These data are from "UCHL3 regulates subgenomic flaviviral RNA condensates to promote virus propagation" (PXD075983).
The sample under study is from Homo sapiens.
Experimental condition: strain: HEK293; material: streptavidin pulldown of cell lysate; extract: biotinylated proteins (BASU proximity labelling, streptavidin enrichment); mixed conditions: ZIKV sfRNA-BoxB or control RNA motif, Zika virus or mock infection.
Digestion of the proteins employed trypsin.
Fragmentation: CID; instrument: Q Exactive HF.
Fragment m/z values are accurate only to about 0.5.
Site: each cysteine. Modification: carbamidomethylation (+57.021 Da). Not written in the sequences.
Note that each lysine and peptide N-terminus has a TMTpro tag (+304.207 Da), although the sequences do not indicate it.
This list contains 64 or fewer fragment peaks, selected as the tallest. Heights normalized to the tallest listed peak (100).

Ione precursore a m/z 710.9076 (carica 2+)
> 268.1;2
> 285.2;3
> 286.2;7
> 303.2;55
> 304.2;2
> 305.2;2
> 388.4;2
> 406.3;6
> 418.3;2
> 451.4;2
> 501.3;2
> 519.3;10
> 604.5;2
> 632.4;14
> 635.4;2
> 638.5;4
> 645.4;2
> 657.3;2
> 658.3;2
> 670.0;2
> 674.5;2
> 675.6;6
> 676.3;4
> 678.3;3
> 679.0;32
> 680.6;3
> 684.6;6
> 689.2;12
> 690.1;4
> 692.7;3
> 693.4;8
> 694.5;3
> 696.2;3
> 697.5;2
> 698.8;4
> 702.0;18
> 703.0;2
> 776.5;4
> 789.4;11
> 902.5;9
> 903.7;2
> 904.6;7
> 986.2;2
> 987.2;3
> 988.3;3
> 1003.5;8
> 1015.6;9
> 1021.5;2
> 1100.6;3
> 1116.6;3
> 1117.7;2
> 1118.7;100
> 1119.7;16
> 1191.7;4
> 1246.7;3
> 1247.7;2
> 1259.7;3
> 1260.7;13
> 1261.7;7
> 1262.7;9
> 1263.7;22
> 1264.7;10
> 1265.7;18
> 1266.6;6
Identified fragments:
285.2 → y2-H2O
286.2 → y2-NH3
303.2 → y2
406.3 → b1
418.3 → y3
501.3 → b2-H2O
519.3 → b2
632.4 → b3
702.0 → precursor-H2O++
776.5 → b5
789.4 → y7
902.5 → y8
903.7 → y8 iso1
904.6 → b6
1003.5 → b7
1015.6 → y9
1100.6 → b8-H2O
1118.7 → b8
1119.7 → b8 iso1
1246.7 → b9
1247.7 → b9 iso1
ID: TLLGSQVDQR (confidence 0.99)
PTMs: only the fixed ones; Elemental formula: C54[13C]7H106N16[15N]2O20; Calculated mass: 1419.8006 Da; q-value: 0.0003; Protein's organism: Homo sapiens; Measured neutral mass: 1419.801 Da